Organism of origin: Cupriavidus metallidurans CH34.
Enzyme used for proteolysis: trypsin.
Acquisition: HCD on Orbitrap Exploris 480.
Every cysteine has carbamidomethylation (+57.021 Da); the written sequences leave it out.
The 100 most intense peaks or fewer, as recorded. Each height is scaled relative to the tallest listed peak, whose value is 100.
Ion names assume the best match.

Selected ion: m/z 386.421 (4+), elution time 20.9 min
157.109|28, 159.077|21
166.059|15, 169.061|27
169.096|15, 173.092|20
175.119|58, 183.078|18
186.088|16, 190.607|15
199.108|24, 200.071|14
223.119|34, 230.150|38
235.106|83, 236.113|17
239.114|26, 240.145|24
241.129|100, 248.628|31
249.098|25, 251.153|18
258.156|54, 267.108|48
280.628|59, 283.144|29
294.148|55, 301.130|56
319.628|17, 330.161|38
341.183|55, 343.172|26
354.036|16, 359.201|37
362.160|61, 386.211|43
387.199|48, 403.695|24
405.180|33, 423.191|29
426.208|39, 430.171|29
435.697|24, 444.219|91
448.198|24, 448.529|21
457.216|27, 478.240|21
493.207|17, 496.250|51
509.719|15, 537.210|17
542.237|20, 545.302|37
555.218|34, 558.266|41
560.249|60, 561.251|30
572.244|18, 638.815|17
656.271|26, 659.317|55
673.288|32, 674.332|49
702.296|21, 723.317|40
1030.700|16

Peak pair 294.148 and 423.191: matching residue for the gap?
The gap equals 129.043 and corresponds to glutamate (E), which has a residue mass of 129.043.

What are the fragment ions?
241.129 = b2-NH3, 444.219 = b4, 362.160 = y5^2, 560.249 = y4, 280.628 = y4^2, 294.148 = y2, 659.317 = y5-CH4SO, 258.156 = b2, 496.250 = y4-CH4SO, 558.266 = b5, 723.317 = y5, 426.208 = b4-H2O, 230.150 = y2-CH4SO, 330.161 = y5-CH4SO^2, 359.201 = a3, 405.180 = y3-H2O, 673.288 = b6, 248.628 = y4-CH4SO^2, 561.251 = y4+i, 423.191 = y3, 430.171 = internal YHE, 457.216 = internal REGN, 343.172 = internal REG, 448.198 = internal FYH, 435.697 = y6^2, 403.695 = y6-CH4SO^2, 240.145 = b2-H2O, 542.237 = y4-H2O, 493.207 = y7^2

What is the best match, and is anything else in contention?
TREGNDFYHEM(+15.99)K, firm

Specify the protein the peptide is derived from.
ATP synthase subunit beta (atpD, Q1LHL0), residues 190 to 201.

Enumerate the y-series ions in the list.
y2, y3, y4, y5, y6 and y7.